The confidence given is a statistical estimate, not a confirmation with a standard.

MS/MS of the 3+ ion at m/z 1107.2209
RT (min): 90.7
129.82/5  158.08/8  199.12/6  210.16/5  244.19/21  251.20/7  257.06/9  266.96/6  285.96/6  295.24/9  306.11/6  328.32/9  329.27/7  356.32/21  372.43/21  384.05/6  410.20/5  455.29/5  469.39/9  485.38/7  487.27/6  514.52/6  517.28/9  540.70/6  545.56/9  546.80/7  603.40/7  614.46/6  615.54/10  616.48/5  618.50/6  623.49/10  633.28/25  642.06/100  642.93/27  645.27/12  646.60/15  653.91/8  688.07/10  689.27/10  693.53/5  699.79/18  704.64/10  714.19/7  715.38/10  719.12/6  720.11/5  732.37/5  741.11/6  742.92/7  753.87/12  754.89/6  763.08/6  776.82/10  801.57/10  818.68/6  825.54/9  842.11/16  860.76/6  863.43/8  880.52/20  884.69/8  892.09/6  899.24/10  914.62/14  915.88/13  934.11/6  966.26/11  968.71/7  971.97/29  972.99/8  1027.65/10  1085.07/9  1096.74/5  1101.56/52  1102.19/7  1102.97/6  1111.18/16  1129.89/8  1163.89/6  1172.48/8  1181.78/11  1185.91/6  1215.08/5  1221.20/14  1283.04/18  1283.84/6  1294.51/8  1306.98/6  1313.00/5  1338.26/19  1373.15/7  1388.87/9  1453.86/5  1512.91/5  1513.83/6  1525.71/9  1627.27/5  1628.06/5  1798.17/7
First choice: MYIHTSFPNNTFALGLDDPGTILWQDKPK
Est. probability: 0.99
Modifications: none; Elemental formula: C153H227N37O44S; Calculated monoisotopic mass: 3318.6383 Da; Precursor error: +0.8 ppm; Residues whose order the peaks leave open: M1-Y2, H4-T5, G15-L16, Q25-D26, K27-K29
Explained peaks: 642.06 (y11++) | 1101.56 (precursor-H2O+++) | 971.97 (y26+++) | 372.43 (y3+) | 244.19 (y2+ or y4++) | 880.52 (b7+) | 1283.04 (y11+) | 842.11 (y15++) | 646.60 (b5+) | 914.62 (y7+) | 615.54 (y5+) | 715.38 (b6-H2O+) | 1027.65 (y8+) | 801.57 (y6+) | 623.49 (y17+++) | 295.24 (b2+) | 469.39 (y4-H2O+) | 1172.48 (y21++) | 1294.51 (y23++) | 653.91 (b11++) | 603.40 (b10++) | 763.08 (b13++) | 1283.84 (y11+ 13C) | 934.11 (y17++) | 514.52 (y8++) | 618.50 (a5+) | 1185.91 (y10+) | 1512.91 (y13+) | 616.48 (y5+ 13C) | 1096.74 (b20++) | 1453.86 (b12+)

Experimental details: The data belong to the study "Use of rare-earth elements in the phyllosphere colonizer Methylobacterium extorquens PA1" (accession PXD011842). The specimen is from Methylorubrum extorquens PA1. Sample details: strain: PA1; material: bacterial cells. Cleavage enzyme: trypsin. Acquisition: HCD on Orbitrap Fusion. Fragments were measured at unit resolution, so match them within 0.5 m/z.